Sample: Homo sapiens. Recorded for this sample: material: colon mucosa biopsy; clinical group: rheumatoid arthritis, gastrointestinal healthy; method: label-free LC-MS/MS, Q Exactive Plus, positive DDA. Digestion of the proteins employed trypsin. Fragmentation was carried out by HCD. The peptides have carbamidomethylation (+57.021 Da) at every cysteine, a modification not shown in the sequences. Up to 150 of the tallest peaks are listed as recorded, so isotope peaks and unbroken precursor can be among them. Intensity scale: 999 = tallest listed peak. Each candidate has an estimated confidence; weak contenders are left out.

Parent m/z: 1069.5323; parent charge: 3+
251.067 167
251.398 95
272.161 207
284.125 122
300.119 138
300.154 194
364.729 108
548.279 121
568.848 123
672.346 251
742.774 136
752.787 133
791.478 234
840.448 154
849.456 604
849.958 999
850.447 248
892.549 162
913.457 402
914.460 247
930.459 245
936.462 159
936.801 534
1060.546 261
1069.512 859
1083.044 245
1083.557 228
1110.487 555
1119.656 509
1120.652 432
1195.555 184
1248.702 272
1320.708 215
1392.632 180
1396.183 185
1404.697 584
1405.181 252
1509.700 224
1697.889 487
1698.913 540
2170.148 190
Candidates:
1. VLADPSDDTKGFFDPN(+0.98)THENLTYVQLLR - 60%
Measured neutral mass: 3205.575 Da
Labelled peaks: 284.125 -> int(ADP), 300.119 -> int(DPS), 791.478 -> y6, 849.958 -> y14(2+), 892.549 -> y7, 1083.044 -> y18(2+), 1119.656 -> y9, 1120.652 -> y9 13C, 1248.702 -> y10, 1396.183 -> y24-NH3(2+), 1404.697 -> y24(2+), 1698.913 -> y14